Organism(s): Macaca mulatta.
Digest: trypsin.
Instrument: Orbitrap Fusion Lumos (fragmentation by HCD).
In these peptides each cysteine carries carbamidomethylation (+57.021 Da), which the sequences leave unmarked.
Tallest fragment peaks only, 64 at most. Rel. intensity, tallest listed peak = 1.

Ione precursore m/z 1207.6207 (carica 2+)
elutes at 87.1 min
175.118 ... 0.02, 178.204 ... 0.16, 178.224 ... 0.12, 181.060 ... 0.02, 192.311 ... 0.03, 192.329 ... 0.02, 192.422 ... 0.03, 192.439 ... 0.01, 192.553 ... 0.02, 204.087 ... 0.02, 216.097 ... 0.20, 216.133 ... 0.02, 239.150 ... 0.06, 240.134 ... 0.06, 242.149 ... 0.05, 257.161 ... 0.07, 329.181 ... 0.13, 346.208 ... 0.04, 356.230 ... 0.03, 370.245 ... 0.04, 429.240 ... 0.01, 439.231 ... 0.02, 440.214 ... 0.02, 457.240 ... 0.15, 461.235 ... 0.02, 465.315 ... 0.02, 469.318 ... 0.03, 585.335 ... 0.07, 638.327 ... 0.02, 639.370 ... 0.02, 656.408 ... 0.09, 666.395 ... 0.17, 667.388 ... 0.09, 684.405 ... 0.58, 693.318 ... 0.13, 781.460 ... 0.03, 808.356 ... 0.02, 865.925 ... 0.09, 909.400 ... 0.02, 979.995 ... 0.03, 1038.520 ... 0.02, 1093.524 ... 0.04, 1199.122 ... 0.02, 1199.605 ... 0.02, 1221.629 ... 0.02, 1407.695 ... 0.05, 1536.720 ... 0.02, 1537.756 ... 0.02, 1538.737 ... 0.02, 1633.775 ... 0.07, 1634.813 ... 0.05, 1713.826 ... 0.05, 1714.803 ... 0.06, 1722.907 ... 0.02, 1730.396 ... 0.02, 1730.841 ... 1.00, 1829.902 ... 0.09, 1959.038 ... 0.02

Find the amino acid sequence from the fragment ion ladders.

The 2+ precursor at m/z 1207.6207 corresponds to a neutral mass of 2413.227 Da.

From the C-terminus, the y series, with water plus one proton (19.018) as its origin:
y1 175.118: +156.100 = R
y? 693.318: +518.200 = a gap that this step does not resolve
y? 808.356: +115.038 = D
y? 909.400: +101.044 = T
y? 1093.524: +184.124 = a mass that would fit A + L/I
y? 1221.629: +128.105 = K
y? 1407.695: +186.066 = W
y? 1536.720: +129.025 = E
y? 1633.775: +97.055 = P
y? 1730.841: +97.066 = P
y? 1829.902: +99.061 = V
What is left from the last y ion to MH+: 584.33 = a gap that this step does not resolve

The b series goes from the N-terminus, and its starting value is a proton (1.007):
b2 216.097: +215.090 = a mass that would fit N + T, or Q + S
b3 329.181: +113.084 = L/I
b4 457.240: +128.059 = Q
b5 585.335: +128.095 = K
b6 684.405: +99.070 = V
b7 781.460: +97.055 = P

Partial sequence: [215.090]LQKVPPEWK[184.124]TD[518.200]R. L stands for leucine or isoleucine, which have the same mass.

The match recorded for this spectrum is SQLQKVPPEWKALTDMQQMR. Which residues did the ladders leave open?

The gap of 215.090 is SQ, calculated 215.091.
The gap of 184.124 is AL, calculated 184.121.
The gap of 518.200 is MQQM, calculated 518.198.
Calculated mass 2413.225 Da; observed 2413.227 Da.

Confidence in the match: almost certain
Ion assignments:
y1 175.118
b2 216.097
internal QL 242.149
internal QK 257.161
b3 329.181
internal QKV 356.230
internal LQK 370.245
b4-H2O 439.231
b4-NH3 440.214
b4 457.240
b5 585.335
internal PPEWK 638.327
a6 656.408
b6-H2O 666.395
b6-NH3 667.388
b6 684.405
y5 693.318
b7 781.460
y6 808.356
y14 2+ 865.925
y7 909.400
y9 1093.524
p-NH3 2+ 1199.122
y10 1221.629
y11 1407.695
y12 1536.720
y13 1633.775
y14-NH3 1713.826
y14 1730.841
y15 1829.902